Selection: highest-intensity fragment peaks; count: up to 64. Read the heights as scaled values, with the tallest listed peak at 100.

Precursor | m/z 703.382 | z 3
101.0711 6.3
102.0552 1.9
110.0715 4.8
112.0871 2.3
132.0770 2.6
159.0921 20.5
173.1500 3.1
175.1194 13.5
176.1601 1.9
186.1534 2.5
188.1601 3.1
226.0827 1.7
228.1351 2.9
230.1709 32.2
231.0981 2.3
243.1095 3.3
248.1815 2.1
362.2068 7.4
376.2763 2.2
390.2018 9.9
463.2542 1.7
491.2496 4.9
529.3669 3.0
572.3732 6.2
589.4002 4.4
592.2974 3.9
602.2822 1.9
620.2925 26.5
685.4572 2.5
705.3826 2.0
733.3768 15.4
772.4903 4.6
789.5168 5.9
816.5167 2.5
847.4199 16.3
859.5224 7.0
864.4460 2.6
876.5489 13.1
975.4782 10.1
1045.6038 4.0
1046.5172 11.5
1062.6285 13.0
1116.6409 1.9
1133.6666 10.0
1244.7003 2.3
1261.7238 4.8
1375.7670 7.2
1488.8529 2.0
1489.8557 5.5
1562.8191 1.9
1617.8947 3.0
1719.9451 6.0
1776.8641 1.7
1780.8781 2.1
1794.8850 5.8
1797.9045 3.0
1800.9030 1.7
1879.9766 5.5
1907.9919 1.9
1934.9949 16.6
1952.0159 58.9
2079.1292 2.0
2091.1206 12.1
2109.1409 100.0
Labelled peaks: y1 +R = 175.1194, y3 +GK(+229.16) = 589.4002, y5 +SL = 789.5168, y6 +S = 876.5489, y7 +W = 1062.6285, y8 +A = 1133.6666, y9 +Q = 1261.7238, y10 +N = 1375.7670, y11 +L = 1488.8529, y12 +E = 1617.8947, b1 +(+229.16)-C(+57.02) = 390.2018, b2 +T = 491.2496, b3 +E = 620.2925, b4 +L = 733.3768, b5 +N = 847.4199, b6 +Q = 975.4782, b7 +A = 1046.5172, y3-NH3 = 572.3732, y4-NH3 = 685.4572, y5-NH3 = 772.4903, y6-NH3 = 859.5224, y7-NH3 = 1045.6038, y8-NH3 = 1116.6409, y9-NH3 = 1244.7003, b3-H2O = 602.2822, a1 = 362.2068, a2 = 463.2542, a3 = 592.2974, a4 = 705.3826, int(LN) = 228.1351, int(TE) = 231.0981, int(NQ) = 243.1095, imm(Q) = 101.0711, imm(E) = 102.0552, imm(R-NH3) = 112.0871, imm(W) = 159.0921, cleaved tag = 230.1709
Peptide call: (+229.16)-C(+57.02)TELNQAWSSLGK(+229.16)R
Confidence in the match: 99%
Competing matches: n/a
PTMs: a TMT 6/10/11-plex tag on the N-terminus, carbamidomethylation on C1 and a TMT 6/10/11-plex tag on K13 | Chemical formula: C85[13C]8H152N24[15N]2O27S | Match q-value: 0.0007 | Source protein: Spectrin alpha chain, non-erythrocytic 1 (SPTAN1, Q13813) | Position in protein: 1314-1327 | Precursor neutral mass: 2107.124 Da | Residues the ladder does not order: S10-L11, G12-K13

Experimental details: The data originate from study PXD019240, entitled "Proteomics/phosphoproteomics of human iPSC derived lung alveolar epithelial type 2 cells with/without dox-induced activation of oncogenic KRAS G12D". The sample was prepared from Homo sapiens. Peptides were produced with trypsin as the protease. What were the spectra measured on? Q Exactive HF-X. Peaks come from MaxQuant's processed lists, in which most multiply charged fragments are given as 1+.